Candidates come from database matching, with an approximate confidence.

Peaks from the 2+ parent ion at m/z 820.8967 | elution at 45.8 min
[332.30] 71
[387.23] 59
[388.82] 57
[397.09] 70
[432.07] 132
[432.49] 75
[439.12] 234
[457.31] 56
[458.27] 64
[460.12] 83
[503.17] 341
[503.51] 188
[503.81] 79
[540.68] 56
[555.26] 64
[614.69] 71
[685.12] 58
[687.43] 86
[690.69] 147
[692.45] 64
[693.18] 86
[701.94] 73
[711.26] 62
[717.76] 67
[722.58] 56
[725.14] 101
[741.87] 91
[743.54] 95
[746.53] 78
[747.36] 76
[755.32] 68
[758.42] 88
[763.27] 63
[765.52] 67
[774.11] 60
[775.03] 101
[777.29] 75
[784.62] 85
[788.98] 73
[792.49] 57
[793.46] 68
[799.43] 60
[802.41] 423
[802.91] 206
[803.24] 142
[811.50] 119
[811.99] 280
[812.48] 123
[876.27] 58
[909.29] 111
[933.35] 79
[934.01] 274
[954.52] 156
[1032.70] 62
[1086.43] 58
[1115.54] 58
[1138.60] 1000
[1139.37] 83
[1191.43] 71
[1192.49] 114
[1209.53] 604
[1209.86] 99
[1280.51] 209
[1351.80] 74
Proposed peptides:
* AM[+15.9949]AAAAP[+15.9949]AAASSGALSYK (0.75)
What each peak is:
[332.30] 71 = unassigned
[387.23] 59 = unassigned
[388.82] 57 = unassigned
[397.09] 70 = y3+
[432.07] 132 = b5+
[432.49] 75 = unassigned
[439.12] 234 = unassigned
[457.31] 56 = unassigned
[458.27] 64 = unassigned
[460.12] 83 = unassigned
[503.17] 341 = b6+
[503.51] 188 = unassigned
[503.81] 79 = unassigned
[540.68] 56 = unassigned
[555.26] 64 = unassigned
[614.69] 71 = unassigned
[685.12] 58 = unassigned
[687.43] 86 = b8+
[690.69] 147 = unassigned
[692.45] 64 = unassigned
[693.18] 86 = unassigned
[701.94] 73 = unassigned
[711.26] 62 = unassigned
[717.76] 67 = unassigned
[722.58] 56 = unassigned
[725.14] 101 = y7+
[741.87] 91 = unassigned
[743.54] 95 = unassigned
[746.53] 78 = unassigned
[747.36] 76 = unassigned
[755.32] 68 = unassigned
[758.42] 88 = b9+
[763.27] 63 = unassigned
[765.52] 67 = unassigned
[774.11] 60 = unassigned
[775.03] 101 = unassigned
[777.29] 75 = unassigned
[784.62] 85 = unassigned
[788.98] 73 = unassigned
[792.49] 57 = unassigned
[793.46] 68 = unassigned
[799.43] 60 = unassigned
[802.41] 423 = unassigned
[802.91] 206 = unassigned
[803.24] 142 = unassigned
[811.50] 119 = b10-H2O+
[811.99] 280 = precursor-H2O++
[812.48] 123 = y8+
[876.27] 58 = unassigned
[909.29] 111 = unassigned
[933.35] 79 = unassigned
[934.01] 274 = unassigned
[954.52] 156 = y10+
[1032.70] 62 = unassigned
[1086.43] 58 = unassigned
[1115.54] 58 = unassigned
[1138.60] 1000 = y12+
[1139.37] 83 = unassigned
[1191.43] 71 = unassigned
[1192.49] 114 = unassigned
[1209.53] 604 = y13+
[1209.86] 99 = unassigned
[1280.51] 209 = y14+
[1351.80] 74 = y15+

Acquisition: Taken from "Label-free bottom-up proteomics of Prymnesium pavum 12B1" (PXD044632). Biological source: Prymnesium parvum. Conditions of this sample: strain: 12B1; material: lyophilized cell pellet; extract: tryptic peptides (urea/SDS lysate). The enzyme used for digestion was trypsin. Setup: Orbitrap Fusion, CID. The fragment scans are low resolution (about ±0.5 m/z).